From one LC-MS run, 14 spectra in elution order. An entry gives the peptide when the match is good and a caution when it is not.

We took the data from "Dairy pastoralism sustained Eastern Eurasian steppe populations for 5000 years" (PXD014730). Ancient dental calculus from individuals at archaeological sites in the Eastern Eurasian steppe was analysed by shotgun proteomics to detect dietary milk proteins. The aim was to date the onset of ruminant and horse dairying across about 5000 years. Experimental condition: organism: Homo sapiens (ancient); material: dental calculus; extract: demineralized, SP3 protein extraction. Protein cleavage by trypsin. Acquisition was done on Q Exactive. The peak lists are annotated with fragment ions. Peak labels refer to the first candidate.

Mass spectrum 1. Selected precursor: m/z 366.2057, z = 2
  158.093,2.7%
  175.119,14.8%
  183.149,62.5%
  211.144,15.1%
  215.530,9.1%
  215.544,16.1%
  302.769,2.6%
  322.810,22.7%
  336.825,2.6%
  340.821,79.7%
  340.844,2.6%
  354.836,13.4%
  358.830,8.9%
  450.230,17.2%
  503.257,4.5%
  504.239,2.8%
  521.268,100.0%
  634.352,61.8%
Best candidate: no confident match

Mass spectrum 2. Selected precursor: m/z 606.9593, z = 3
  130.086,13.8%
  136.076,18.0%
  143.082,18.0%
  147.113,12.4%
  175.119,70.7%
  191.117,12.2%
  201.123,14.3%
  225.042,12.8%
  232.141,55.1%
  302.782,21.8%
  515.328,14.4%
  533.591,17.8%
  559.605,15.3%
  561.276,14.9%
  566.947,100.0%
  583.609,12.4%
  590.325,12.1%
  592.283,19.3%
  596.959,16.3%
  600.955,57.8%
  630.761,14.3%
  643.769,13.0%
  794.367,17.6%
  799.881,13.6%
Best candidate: unidentified

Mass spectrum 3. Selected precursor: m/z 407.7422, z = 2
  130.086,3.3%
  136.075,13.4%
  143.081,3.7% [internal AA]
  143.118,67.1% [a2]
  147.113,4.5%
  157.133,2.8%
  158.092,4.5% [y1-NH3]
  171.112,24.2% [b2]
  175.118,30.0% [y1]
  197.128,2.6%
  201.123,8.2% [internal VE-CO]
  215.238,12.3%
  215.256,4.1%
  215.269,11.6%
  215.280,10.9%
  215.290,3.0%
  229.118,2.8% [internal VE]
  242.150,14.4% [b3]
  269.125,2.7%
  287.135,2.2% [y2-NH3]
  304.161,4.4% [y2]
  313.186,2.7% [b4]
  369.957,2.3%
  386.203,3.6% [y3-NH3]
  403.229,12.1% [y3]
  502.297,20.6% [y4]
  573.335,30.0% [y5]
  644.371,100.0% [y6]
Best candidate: AVAAVVER (95%)

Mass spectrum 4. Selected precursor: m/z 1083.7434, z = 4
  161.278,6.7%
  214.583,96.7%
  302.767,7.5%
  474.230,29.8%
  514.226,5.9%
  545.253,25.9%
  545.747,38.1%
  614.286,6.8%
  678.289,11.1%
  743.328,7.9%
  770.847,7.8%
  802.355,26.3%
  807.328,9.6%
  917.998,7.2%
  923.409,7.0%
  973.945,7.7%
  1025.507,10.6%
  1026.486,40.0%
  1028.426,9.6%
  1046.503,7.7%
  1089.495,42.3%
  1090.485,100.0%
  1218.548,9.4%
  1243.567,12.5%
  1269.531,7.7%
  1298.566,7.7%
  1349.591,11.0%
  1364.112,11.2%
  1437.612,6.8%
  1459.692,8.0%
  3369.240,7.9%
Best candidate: no peptide assigned

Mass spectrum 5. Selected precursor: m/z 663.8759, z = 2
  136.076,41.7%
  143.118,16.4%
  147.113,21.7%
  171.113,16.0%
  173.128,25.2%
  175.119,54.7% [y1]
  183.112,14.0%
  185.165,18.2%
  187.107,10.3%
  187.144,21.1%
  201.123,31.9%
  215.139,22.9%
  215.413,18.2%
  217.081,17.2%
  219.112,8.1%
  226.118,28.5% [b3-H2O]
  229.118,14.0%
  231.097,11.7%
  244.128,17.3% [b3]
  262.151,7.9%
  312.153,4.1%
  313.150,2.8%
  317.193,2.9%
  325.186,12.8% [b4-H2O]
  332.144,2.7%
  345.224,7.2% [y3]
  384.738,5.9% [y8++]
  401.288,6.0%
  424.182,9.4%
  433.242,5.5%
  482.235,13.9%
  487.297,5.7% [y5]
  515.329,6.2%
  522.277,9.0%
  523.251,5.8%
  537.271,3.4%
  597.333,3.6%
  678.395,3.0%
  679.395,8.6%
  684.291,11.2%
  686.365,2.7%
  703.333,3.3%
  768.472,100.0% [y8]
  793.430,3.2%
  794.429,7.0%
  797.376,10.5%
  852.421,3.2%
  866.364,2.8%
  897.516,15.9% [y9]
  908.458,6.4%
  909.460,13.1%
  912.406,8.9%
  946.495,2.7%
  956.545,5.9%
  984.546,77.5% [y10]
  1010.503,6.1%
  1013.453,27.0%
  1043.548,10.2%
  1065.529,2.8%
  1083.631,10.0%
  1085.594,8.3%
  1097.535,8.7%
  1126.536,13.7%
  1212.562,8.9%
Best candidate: AATVSEPALAAVAR (95%)

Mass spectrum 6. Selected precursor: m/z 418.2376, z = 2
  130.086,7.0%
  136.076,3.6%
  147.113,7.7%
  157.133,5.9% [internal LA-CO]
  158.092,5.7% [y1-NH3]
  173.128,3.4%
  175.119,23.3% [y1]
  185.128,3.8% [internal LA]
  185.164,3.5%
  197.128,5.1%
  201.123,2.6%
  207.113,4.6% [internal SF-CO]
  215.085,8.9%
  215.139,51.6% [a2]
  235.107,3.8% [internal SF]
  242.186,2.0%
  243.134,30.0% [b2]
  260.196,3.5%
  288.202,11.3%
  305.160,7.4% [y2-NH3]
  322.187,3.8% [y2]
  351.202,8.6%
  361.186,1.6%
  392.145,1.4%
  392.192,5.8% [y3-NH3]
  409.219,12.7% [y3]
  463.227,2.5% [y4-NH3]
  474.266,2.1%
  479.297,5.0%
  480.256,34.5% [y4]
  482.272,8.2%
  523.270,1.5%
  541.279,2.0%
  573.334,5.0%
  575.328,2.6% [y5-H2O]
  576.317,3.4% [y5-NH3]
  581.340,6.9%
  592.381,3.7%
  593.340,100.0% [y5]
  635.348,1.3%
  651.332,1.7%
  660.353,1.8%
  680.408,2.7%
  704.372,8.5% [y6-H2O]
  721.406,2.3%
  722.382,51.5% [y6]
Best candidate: IELASFR (98%)

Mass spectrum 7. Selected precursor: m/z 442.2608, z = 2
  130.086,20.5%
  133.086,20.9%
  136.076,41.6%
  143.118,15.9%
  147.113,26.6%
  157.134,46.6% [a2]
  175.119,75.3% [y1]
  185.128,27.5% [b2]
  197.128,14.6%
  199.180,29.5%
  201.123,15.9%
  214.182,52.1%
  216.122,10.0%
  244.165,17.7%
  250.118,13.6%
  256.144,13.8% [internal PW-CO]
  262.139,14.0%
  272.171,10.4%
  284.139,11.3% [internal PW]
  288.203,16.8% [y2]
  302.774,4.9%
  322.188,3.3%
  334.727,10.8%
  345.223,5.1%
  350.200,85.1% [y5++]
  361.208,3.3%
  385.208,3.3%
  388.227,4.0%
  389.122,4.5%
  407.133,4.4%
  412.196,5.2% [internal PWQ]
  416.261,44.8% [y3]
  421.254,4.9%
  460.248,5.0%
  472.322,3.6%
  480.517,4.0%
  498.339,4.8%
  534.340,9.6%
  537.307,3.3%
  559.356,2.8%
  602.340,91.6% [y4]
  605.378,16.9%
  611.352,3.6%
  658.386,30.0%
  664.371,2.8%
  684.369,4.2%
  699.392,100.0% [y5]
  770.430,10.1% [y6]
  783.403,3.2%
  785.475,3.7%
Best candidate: IAPWQLR (50%); or LAPWQLR (50%)
Leucine and isoleucine cannot be told apart here.

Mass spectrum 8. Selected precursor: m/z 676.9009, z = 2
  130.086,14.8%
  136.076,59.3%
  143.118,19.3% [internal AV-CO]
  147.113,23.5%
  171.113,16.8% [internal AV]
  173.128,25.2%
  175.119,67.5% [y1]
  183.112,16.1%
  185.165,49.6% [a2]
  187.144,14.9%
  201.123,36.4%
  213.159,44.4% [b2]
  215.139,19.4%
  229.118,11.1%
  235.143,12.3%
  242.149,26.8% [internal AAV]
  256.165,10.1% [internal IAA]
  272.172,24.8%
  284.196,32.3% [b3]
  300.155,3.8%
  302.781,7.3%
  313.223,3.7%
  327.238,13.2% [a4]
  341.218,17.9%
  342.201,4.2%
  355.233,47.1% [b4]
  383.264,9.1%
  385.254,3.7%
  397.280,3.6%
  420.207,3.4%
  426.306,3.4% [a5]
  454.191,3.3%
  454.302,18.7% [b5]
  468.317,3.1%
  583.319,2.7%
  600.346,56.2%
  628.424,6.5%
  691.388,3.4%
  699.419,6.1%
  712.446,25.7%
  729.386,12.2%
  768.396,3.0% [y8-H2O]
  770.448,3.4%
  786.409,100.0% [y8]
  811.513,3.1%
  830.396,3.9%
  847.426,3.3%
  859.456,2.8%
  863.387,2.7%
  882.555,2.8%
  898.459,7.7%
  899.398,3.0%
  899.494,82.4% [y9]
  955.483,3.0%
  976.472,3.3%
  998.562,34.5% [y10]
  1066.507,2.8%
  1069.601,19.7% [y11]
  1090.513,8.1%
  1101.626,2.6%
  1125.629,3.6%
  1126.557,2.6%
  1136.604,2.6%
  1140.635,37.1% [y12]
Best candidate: VIAAVLAEPASVGR (90%)

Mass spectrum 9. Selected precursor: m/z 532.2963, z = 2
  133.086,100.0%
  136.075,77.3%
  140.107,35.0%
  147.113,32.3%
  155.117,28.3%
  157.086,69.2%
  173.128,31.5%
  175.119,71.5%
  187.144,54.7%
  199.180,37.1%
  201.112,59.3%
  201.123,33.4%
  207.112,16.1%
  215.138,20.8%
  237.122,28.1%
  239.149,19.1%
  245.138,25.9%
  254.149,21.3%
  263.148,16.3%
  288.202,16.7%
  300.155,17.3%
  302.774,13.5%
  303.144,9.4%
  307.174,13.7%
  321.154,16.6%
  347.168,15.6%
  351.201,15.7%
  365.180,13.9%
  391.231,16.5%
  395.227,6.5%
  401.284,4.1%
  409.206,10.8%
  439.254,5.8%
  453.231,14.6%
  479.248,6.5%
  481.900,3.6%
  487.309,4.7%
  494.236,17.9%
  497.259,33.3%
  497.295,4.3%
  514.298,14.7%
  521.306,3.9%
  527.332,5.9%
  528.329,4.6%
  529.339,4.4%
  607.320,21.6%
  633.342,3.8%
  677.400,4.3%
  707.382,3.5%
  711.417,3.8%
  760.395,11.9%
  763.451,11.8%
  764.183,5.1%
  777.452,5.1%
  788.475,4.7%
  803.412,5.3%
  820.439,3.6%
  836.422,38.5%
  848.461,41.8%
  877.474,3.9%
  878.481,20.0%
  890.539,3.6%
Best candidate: unassigned

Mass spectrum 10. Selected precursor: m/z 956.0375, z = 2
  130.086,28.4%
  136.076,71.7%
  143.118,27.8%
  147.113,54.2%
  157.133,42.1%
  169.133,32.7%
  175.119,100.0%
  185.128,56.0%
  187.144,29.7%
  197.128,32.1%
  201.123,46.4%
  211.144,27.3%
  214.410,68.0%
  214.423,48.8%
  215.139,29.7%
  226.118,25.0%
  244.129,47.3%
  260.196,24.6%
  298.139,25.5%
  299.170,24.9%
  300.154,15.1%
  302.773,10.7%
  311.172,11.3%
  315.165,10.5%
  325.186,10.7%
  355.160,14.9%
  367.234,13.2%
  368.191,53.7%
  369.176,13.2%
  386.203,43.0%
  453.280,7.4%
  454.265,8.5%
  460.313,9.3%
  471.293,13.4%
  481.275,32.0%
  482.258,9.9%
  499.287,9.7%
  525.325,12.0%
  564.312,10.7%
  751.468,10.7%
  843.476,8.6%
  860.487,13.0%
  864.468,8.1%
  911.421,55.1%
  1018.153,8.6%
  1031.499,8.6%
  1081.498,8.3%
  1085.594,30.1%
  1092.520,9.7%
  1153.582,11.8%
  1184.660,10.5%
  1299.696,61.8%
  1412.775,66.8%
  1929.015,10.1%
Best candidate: unknown

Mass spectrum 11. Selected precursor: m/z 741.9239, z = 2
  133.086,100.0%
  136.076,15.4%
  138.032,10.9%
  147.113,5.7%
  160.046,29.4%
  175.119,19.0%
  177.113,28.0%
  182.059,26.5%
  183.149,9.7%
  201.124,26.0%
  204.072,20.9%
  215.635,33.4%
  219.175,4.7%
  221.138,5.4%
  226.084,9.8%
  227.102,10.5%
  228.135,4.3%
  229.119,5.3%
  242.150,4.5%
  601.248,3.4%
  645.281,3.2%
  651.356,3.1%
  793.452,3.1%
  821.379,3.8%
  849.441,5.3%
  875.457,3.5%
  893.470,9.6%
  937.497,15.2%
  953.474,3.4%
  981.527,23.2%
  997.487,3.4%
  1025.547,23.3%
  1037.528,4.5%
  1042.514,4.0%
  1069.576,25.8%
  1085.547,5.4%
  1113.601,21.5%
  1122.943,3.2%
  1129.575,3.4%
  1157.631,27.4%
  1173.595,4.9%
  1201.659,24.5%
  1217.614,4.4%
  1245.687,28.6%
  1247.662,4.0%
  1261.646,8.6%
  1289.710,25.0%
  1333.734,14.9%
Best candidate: unassigned

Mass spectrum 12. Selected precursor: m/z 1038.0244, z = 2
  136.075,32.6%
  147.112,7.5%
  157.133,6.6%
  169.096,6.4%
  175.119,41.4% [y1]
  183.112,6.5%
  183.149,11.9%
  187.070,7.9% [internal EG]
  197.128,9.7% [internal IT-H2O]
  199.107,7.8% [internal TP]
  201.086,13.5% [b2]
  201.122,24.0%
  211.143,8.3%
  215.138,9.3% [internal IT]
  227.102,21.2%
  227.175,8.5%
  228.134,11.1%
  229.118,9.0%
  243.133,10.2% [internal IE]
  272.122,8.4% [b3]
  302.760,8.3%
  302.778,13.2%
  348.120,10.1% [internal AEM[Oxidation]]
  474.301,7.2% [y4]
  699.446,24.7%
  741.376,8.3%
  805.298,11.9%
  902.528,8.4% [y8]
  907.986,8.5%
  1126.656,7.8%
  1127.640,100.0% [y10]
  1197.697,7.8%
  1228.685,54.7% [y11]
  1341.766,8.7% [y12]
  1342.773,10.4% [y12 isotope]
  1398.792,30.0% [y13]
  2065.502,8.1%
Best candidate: AEAEM[Oxidation]EGITPQSVIESVLR (99%)

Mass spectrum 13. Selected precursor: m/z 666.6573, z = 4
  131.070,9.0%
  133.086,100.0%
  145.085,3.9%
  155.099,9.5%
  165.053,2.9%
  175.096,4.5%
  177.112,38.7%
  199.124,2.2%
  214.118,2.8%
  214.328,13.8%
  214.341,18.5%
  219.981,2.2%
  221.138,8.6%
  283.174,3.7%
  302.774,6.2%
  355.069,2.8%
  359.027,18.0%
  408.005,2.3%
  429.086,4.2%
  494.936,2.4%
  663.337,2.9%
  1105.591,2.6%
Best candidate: not identified

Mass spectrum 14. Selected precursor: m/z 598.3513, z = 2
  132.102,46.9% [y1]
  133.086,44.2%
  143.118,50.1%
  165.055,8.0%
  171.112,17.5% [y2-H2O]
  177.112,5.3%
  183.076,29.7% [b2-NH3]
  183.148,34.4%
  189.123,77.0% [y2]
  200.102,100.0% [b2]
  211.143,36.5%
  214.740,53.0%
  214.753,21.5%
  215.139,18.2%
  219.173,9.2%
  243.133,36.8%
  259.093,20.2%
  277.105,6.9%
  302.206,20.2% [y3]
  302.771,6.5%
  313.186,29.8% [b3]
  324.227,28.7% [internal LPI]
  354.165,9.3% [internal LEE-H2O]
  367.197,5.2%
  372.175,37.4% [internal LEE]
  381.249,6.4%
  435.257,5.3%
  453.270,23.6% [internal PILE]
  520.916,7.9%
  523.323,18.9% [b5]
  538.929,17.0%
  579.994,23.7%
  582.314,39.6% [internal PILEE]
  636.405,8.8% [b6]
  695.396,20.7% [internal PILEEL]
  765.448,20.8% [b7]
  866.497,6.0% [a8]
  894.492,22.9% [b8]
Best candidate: AQLPILEELGL (99%)